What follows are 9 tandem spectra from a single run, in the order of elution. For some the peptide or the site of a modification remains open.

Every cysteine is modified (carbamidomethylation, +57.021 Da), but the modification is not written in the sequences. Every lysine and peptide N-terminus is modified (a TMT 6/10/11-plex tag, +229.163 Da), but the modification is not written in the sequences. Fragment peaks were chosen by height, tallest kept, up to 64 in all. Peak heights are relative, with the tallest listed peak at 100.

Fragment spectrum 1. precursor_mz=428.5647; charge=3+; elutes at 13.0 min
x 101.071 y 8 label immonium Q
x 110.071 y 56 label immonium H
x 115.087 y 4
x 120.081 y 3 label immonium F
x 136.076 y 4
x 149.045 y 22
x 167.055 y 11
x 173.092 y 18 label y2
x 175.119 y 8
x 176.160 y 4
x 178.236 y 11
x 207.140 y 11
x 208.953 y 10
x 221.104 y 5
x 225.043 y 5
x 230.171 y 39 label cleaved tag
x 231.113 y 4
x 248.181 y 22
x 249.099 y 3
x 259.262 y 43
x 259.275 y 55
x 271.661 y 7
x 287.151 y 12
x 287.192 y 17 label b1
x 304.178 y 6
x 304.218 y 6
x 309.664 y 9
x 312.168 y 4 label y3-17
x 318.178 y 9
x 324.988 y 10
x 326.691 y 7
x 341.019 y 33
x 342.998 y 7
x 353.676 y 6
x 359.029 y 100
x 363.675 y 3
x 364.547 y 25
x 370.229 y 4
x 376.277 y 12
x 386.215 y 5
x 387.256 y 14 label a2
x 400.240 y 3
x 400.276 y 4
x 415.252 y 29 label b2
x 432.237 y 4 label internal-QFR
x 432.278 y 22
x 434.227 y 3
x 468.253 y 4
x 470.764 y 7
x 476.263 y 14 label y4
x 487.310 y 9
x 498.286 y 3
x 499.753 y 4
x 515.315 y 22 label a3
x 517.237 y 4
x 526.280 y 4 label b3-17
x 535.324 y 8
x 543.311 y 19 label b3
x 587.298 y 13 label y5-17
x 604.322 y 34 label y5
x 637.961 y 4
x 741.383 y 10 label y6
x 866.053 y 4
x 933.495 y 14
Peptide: GQQHQFRPG [very high]
Bond coverage: 6 of 8

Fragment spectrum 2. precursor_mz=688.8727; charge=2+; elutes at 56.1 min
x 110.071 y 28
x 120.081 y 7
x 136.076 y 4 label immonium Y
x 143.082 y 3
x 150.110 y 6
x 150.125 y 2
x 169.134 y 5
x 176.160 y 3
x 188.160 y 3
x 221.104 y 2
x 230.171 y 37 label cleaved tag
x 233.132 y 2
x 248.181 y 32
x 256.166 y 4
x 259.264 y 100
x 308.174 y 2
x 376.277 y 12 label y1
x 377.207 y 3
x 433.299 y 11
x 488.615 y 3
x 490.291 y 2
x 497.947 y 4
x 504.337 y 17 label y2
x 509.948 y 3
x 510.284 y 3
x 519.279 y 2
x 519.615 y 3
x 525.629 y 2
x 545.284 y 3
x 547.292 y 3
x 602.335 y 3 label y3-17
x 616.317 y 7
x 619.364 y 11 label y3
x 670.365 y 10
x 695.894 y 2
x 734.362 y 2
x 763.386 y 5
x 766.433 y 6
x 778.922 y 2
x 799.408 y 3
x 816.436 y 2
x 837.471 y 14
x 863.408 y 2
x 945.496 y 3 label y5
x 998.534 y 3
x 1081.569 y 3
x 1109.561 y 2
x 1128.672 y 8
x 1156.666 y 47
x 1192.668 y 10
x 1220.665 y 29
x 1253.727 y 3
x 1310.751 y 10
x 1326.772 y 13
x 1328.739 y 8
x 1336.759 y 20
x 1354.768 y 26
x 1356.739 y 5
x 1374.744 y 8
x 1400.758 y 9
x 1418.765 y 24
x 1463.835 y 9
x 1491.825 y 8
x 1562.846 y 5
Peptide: NSYYDQK picked at isotope +1 [low]

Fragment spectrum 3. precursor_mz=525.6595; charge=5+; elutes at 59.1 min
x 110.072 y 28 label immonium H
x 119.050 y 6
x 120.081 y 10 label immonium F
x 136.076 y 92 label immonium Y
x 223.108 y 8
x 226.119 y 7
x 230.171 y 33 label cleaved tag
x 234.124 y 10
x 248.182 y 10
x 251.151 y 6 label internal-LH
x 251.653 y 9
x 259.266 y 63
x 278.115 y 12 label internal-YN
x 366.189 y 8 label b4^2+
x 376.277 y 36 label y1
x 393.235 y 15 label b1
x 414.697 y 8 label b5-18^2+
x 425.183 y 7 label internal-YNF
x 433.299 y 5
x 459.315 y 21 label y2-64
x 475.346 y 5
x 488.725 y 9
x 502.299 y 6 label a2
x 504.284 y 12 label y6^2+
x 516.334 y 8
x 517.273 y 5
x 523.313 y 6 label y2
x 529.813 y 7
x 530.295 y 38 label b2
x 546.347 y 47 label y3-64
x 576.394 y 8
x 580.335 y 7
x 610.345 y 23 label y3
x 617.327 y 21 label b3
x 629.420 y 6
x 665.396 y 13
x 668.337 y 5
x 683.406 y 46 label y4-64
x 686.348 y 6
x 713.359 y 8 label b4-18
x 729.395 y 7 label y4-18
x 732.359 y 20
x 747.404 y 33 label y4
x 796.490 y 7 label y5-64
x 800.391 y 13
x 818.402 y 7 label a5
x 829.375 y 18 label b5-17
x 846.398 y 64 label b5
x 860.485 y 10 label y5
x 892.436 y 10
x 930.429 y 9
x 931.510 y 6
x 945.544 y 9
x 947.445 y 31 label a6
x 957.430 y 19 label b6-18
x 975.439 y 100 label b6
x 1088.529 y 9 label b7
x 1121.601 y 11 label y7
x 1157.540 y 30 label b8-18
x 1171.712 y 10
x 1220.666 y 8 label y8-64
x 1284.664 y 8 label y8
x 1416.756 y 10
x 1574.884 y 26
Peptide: YHSNDEISYYNFLHSM[Oxidation]K picked at isotope +2 [very high]
Bond coverage: 15 of 16

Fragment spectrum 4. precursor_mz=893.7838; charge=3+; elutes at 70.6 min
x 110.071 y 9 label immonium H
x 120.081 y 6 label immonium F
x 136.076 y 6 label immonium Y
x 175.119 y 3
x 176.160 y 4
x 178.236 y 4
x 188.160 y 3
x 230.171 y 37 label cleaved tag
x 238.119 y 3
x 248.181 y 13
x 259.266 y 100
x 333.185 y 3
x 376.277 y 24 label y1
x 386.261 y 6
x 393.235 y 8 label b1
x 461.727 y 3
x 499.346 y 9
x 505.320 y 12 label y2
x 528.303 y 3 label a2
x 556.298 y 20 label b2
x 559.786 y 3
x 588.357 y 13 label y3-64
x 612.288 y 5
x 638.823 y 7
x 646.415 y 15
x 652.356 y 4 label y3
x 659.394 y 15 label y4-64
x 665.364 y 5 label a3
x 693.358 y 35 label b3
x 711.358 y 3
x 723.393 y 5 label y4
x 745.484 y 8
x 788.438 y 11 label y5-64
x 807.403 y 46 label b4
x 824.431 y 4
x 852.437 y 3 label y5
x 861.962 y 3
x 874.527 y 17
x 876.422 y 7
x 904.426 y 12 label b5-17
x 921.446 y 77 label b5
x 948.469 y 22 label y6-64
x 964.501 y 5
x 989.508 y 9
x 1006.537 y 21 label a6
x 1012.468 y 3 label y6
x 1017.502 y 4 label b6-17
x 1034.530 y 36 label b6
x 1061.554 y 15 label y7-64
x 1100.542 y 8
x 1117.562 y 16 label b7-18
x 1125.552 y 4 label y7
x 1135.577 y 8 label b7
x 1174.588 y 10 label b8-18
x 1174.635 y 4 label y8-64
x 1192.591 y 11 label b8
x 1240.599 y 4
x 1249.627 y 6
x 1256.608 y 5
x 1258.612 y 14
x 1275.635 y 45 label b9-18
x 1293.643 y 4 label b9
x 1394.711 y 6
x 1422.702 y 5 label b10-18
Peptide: YYHNNLTGTFILCEAM[Oxidation]EK picked at isotope +1 [very high]
Bond coverage: 16 of 17

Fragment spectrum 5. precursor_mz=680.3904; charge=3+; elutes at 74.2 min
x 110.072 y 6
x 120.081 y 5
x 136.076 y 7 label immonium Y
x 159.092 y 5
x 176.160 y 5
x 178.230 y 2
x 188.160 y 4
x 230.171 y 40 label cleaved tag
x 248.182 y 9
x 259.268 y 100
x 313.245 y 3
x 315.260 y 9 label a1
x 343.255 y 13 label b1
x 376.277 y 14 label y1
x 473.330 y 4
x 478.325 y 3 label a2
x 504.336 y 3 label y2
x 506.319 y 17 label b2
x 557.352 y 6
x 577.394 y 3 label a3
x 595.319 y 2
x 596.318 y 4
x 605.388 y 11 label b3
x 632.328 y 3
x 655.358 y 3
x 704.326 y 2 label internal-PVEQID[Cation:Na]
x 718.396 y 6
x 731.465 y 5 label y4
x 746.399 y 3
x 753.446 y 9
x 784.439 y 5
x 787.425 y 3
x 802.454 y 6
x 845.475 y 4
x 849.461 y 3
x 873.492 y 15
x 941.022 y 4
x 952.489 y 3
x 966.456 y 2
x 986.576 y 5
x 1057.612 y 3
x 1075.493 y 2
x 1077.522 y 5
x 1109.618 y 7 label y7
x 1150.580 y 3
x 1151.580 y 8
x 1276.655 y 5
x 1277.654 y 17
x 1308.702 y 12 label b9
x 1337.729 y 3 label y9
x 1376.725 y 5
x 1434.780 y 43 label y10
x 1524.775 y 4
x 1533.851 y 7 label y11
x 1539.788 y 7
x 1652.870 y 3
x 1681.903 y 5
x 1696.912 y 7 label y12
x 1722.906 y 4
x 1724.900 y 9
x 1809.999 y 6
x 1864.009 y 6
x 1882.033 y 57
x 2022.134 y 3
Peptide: LYVPVEQIDQVQK with a sodium ion in place of a proton (+21.982 Da); the site is not settled [high]

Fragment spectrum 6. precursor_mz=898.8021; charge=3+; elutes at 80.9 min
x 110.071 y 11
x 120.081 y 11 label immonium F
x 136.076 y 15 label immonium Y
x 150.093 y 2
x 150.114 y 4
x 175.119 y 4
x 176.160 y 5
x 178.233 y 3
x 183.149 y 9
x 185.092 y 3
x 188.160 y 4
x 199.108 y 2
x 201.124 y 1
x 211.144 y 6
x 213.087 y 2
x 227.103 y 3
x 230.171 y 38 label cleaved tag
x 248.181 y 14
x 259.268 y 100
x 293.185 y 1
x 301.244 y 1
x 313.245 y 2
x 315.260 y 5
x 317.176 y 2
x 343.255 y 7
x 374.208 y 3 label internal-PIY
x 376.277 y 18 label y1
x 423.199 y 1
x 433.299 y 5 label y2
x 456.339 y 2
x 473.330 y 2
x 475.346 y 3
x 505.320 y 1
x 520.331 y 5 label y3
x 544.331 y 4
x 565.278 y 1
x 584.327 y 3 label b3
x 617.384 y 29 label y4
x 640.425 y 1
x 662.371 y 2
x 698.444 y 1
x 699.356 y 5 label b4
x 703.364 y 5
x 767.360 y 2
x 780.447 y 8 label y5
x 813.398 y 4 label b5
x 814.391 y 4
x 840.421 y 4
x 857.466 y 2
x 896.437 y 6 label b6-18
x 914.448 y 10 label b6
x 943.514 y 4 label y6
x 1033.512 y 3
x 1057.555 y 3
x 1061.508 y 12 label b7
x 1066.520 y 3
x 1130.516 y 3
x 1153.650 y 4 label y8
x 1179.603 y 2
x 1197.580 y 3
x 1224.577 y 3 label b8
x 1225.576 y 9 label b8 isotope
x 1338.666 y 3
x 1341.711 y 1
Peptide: PQEN[Deamidated]NTFYITTPIYYPSGK picked at isotope +2 [high]
Bond coverage: 13 of 18

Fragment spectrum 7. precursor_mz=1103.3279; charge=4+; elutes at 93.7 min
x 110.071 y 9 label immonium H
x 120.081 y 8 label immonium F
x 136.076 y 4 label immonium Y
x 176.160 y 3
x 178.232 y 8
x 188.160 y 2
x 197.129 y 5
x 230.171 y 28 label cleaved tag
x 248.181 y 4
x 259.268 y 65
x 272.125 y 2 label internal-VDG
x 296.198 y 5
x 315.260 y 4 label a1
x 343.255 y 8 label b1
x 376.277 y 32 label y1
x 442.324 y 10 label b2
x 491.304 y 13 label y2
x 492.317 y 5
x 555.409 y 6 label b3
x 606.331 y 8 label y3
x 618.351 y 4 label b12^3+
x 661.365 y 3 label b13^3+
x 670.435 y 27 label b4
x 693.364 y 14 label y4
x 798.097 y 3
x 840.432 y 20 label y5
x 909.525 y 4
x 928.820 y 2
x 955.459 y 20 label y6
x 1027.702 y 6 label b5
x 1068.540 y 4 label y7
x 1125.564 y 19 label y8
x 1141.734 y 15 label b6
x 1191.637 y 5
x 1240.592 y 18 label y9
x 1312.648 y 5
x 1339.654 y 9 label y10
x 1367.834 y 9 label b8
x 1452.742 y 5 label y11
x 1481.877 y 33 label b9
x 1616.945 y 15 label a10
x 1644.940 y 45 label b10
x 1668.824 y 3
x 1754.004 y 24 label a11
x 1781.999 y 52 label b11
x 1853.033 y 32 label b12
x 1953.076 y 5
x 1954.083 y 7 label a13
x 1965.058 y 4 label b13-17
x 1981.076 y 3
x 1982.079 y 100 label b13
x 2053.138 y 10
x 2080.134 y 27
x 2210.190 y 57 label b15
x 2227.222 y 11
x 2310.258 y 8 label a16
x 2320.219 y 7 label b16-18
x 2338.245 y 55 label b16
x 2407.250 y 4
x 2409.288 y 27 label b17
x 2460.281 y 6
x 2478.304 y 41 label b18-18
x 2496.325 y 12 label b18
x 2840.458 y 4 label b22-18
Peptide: LVLN[Deamidated]KNPENYHAEVEQASFGTGVLVDGLDFSDDK picked at isotope +1 [high]
Bond coverage: 27 of 33

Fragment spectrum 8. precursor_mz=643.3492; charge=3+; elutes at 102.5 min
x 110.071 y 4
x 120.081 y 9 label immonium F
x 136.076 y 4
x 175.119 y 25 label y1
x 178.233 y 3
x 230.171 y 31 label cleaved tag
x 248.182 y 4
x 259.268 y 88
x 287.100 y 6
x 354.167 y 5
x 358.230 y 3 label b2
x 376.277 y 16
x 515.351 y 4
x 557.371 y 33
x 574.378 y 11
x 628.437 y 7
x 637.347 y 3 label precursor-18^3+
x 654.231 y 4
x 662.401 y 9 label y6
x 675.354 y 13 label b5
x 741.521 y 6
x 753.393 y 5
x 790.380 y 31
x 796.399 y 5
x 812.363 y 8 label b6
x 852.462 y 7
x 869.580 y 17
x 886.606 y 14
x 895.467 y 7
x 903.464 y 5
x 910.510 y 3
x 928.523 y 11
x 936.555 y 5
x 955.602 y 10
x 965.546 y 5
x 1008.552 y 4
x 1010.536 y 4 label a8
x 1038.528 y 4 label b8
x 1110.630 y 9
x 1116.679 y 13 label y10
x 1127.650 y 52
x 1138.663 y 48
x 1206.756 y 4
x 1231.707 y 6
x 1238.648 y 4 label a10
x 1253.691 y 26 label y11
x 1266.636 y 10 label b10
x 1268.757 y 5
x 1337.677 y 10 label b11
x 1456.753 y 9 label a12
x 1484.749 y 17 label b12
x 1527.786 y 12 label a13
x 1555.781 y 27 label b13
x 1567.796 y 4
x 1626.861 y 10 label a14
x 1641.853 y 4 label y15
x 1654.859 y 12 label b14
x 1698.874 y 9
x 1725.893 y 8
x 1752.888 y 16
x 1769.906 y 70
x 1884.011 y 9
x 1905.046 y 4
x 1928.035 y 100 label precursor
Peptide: GATTDDLLVEAFAVVR + a sodium ion in place of a proton (+21.982 Da) (site open) [high]

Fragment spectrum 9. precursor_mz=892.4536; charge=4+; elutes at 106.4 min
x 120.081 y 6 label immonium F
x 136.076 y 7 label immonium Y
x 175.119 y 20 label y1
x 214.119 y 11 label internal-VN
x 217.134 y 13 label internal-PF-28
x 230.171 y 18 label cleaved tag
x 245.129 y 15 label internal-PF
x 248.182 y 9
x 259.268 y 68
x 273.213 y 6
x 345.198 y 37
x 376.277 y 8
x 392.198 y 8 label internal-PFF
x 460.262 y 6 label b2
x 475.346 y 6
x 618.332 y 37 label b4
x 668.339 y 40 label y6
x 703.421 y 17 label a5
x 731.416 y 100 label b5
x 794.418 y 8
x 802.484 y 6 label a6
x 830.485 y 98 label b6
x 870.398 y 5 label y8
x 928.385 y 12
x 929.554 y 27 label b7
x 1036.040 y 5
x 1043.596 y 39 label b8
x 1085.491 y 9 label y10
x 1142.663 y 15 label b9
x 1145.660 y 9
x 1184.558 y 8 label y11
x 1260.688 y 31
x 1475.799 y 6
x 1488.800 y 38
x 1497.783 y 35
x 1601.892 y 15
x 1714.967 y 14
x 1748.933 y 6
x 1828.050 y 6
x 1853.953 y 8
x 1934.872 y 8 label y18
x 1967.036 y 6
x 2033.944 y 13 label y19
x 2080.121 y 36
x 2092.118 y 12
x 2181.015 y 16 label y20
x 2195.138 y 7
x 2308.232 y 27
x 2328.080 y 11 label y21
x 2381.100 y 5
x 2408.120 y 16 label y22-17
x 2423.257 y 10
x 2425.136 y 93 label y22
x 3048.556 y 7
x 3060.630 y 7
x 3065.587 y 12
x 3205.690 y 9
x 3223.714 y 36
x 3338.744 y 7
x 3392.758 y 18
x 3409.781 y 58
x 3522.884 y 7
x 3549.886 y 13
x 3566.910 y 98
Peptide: TETGLVVNVPFFVNEGDTLVVNTSDGSYVSR plus a sodium ion in place of a proton (+21.982 Da), site not determined [high]

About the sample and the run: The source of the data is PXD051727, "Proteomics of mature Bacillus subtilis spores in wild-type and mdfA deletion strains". The sample was prepared from Bacillus subtilis PY79. Experimental condition: strain: PY79; material: mature spores; extract: high pH reversed-phase peptide fraction; fraction: 4. Digestion protease: trypsin. The instrument used was Orbitrap Fusion.